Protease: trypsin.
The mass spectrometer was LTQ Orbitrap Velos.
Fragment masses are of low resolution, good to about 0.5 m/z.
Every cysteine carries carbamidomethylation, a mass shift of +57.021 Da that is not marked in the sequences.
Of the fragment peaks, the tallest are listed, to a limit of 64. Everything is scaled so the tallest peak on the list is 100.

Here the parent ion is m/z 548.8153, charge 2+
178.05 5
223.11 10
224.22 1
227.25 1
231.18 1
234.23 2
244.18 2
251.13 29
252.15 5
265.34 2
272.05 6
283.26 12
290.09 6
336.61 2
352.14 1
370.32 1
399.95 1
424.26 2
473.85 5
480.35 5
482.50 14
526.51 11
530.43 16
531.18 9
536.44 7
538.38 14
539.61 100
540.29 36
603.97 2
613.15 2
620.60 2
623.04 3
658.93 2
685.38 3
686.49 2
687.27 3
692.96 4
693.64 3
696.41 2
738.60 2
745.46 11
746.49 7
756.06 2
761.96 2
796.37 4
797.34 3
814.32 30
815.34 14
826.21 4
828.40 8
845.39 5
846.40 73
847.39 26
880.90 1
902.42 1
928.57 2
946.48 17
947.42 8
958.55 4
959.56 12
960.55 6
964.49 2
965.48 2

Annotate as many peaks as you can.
{"a2": 223.11, "b2": 251.13, "y2": 283.26, "y8^2": 480.35, "b5": 538.38, "p-H2O^2": 539.61, "b6": 685.38, "y6": 745.46, "b7-H2O": 796.37, "b7": 814.32, "b7 isotope": 815.34, "y7-H2O": 828.40, "y7": 846.40, "y7 isotope": 847.39, "b8-H2O": 928.57, "b8": 946.48, "b8 isotope": 947.42, "y8": 959.56, "y8 isotope": 960.55}

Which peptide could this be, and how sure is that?
HLTGEFEK(+4.03)K(+4.03) (0.99)